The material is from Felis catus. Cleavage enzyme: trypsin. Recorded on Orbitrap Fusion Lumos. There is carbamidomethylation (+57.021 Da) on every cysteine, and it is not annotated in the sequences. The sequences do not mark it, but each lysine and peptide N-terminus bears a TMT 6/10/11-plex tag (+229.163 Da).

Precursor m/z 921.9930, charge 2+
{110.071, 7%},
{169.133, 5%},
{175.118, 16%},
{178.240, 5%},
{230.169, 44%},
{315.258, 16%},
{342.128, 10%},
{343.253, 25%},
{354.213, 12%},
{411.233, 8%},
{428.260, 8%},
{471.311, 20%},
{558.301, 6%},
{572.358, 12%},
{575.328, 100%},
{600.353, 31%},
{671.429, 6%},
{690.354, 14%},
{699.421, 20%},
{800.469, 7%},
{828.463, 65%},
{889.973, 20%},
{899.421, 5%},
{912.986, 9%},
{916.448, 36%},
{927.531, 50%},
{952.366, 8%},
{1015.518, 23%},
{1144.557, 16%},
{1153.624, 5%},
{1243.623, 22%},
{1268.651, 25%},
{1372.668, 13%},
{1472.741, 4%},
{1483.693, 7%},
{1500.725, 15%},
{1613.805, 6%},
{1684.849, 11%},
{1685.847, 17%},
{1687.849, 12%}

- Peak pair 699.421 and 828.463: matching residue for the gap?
  The residue matching the gap of 129.042 is glutamate (E), residue mass 129.043.

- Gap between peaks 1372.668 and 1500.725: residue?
  That is a gap of 128.057, so it matches glutamine (Q) (residue mass 128.059).

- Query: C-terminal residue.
  R, arginine.

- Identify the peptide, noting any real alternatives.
  LQEVEVPEDFGPVR, 99%

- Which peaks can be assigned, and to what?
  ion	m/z
y1	175.12
whole tag	230.17
a1	315.26
int(PED)	342.13
b1	343.25
y3-NH3	354.21
y4-NH3	411.23
y4	428.26
b2	471.31
y5-NH3	558.30
a3	572.36
y5	575.33
b3	600.35
a4	671.43
y6	690.35
b4	699.42
a5	800.47
b5	828.46
y8-NH3	899.42
prec-H2O^2	912.99
y8	916.45
b6	927.53
y9	1015.52
y10	1144.56
b8	1153.62
y11	1243.62
b9	1268.65
y12	1372.67
b11	1472.74
y13-NH3	1483.69
y13	1500.73